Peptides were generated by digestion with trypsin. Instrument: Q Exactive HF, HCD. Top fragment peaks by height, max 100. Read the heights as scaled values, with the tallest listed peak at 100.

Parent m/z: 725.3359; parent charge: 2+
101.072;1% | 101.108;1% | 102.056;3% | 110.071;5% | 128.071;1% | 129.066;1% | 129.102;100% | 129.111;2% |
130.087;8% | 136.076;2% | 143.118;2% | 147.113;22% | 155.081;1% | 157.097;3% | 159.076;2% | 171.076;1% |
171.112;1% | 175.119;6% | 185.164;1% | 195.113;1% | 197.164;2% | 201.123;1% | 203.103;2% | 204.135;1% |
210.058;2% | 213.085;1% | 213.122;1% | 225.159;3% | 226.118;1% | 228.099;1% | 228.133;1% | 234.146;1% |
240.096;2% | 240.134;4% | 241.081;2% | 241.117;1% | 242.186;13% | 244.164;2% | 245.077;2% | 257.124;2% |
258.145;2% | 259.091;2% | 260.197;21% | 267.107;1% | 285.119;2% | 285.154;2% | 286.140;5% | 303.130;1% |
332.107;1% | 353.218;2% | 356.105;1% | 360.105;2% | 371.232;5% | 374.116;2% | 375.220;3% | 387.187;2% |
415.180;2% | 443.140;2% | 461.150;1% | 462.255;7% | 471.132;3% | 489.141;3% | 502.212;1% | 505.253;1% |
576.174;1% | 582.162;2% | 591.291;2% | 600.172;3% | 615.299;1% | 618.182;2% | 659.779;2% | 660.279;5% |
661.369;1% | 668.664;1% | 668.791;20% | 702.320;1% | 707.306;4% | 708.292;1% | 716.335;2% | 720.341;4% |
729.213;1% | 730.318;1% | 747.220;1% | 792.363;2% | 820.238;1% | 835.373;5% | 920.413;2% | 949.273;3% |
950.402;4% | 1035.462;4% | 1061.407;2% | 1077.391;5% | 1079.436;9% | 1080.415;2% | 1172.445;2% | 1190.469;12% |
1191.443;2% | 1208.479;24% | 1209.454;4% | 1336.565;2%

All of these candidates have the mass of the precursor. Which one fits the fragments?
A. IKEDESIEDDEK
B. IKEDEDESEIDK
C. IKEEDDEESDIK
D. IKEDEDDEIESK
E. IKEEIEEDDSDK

C, that is, IKEEDDEESDIK. The b and y ions that match come to 10 for A, 13 for B, 16 for C, 12 for D and 8 for E.

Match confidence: very strong, 99%
Peak labels: 101.108: imm K | 102.056: imm E | 129.102: y1-H2O | 130.087: y1-NH3 | 147.113: y1 | 225.159: b2-NH3 | 240.134: int KE-H2O | 241.081: int EE-H2O | 242.186: b2 | 245.077: int ED | 258.145: int KE | 259.091: int EE | 260.197: y2 | 332.107: int ESD | 353.218: b3-H2O | 360.105: int EDD | 371.232: b3 | 374.116: int EED | 375.220: y3 | 387.187: int KEE | 461.150: int DEES | 462.255: y4 | 502.212: int KEED | 615.299: b5 | 659.779: y11-H2O++ | 660.279: y11-NH3++ | 668.791: y11++ | 716.335: parent-H2O++ | 720.341: y6 | 730.318: b6 | 835.373: y7 | 950.402: y8 | 1079.436: y9 | 1190.469: b10 | 1191.443: y10-NH3 | 1208.479: y10 | 1336.565: y11